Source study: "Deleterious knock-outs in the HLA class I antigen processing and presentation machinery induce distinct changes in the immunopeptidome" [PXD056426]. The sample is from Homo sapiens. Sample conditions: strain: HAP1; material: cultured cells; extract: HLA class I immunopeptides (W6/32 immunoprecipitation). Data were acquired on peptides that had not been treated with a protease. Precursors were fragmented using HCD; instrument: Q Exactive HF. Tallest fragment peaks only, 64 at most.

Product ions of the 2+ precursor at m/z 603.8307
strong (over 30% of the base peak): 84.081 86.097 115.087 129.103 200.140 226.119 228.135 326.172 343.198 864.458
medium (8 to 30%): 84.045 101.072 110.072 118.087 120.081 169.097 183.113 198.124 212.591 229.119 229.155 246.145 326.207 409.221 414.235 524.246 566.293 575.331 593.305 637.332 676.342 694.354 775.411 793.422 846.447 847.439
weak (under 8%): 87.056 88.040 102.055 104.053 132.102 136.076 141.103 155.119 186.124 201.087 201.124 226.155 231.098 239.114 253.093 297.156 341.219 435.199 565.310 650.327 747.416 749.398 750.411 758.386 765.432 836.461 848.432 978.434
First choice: NLIDHTVAPQV
Estimated probability: 0.99
Molecular formula: C53H87N15O17
Calculated mass: 1205.6404 Da
Mass error: +5.3 ppm
Protein match: Band 4.1-like protein 5 (EPB41L5, Q9HCM4)
Residues: 645-655
Protein's organism: Homo sapiens
Neutral mass: 1205.647 Da
Identified fragments: 226.119 (internal PQ), 343.198 (y3), 864.458 (b8), 200.140 (a2), 326.172 (y3-NH3), 86.097 (imm(L/I)), 228.135 (b2), 793.422 (b7), 775.411 (b7-H2O), 694.354 (b6), 110.072 (imm(H)), 246.145 (y2), 229.119 (y2-NH3), 101.072 (imm(Q)), 198.124 (internal PQ-CO), 183.113 (internal TV-H2O), 118.087 (y1), 84.045 (imm(Q-NH3)), 846.447 (b8-H2O), 847.439 (b8-NH3), 414.235 (y4), 676.342 (b6-H2O), 593.305 (b5), 169.097 (internal AP), 409.221 (internal HTVA), 141.103 (internal AP-CO), 836.461 (a8), 341.219 (b3), 88.040 (imm(D)), 201.124 (internal TV), 253.093 (internal DH), 297.156 (b5++), 565.310 (a5), 239.114 (internal HT), 87.056 (a1), 848.432 (y8-H2O)